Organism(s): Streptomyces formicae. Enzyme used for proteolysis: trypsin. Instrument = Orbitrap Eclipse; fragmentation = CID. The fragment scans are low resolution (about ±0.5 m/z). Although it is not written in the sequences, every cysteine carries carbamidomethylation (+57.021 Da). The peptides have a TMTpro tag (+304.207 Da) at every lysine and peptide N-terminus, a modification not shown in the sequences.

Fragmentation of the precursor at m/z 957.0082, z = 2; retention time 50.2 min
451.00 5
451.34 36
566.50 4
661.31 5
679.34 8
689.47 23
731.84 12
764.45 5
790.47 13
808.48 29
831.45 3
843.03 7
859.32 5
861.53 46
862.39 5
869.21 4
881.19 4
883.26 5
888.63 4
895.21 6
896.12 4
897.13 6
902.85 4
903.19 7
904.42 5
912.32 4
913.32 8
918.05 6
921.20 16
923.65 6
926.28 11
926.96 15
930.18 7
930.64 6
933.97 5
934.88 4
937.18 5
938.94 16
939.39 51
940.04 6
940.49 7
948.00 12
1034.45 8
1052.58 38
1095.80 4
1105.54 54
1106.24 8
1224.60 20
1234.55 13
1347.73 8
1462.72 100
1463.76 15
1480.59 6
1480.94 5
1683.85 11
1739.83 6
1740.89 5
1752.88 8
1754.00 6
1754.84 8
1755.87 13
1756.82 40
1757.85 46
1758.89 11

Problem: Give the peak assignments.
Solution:
- 451.34: y1 +K
- 566.50: y2 +D
- 679.34: y3 +L
- 808.48: y4 +E
- 923.65: y5 +D
- 1052.58: y6 +E
- 1224.60: y8 +GD
- 689.47: b3 +RVE
- 861.53: b5 +GD
- 1105.54: b7 +ED
- 1234.55: b8 +E
- 1347.73: b9 +L
- 1462.72: b10 +D
- 731.84: b10++
- 790.47: y4-H2O
- 1034.45: y6-H2O
- 948.00: precursor-H2O++
- 862.39: b5 M+1
- 1463.76: b10 M+1

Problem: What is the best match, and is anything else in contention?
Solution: RVEGDEDELDK (firm)

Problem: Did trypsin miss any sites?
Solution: Yes; the enzyme missed 1, after R1.

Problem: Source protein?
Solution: S-adenosylmethionine synthase (metK, A0A291Q450), residues 114 to 124.

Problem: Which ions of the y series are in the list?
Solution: y1, y2, y3, y4, y5, y6 and y8.

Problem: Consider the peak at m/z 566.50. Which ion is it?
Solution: Peak at m/z 566.50, assigned y2: the last 2 residues (DK), charge 1+.